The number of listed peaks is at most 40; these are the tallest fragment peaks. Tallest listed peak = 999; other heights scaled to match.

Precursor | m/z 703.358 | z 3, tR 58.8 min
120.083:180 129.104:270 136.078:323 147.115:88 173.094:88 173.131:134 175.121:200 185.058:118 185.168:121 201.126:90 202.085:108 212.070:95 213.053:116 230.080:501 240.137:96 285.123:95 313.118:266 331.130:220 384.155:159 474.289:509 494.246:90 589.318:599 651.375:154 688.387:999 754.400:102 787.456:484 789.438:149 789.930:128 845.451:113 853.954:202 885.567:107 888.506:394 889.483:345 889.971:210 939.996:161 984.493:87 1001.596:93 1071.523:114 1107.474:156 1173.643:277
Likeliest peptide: DNTAEFEKGDLTVVDWLR [0.99]
Modified residues: none | Chemical formula: C93H142N24O32 | Explained intensity: 72% | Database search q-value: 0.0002 | Organism: Carnobacterium maltaromaticum
Fragment annotation: 120.083 -> immonium F; 173.094 -> internal TA; 173.131 -> internal TV-CO; 175.121 -> y1; 201.126 -> internal TV; 202.085 -> a2; 212.070 -> b2-H2O; 213.053 -> b2-NH3; 230.080 -> b2; 313.118 -> b3-H2O; 331.130 -> b3; 384.155 -> b4-H2O; 474.289 -> y3; 589.318 -> y4; 651.375 -> y11++; 688.387 -> y5; 787.456 -> y6; 789.438 -> y13++; 853.954 -> y14++; 888.506 -> y7; 939.996 -> y16++; 1001.596 -> y8; 1107.474 -> b10; 1173.643 -> y10

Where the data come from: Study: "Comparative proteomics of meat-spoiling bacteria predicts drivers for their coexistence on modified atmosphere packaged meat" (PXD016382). Experimental condition: material: bacterial cells; medium: meat simulation medium; time: exponential growth phase. Peptides were produced with trypsin as the protease. Data were collected with HCD fragmentation on Q Exactive HF-X.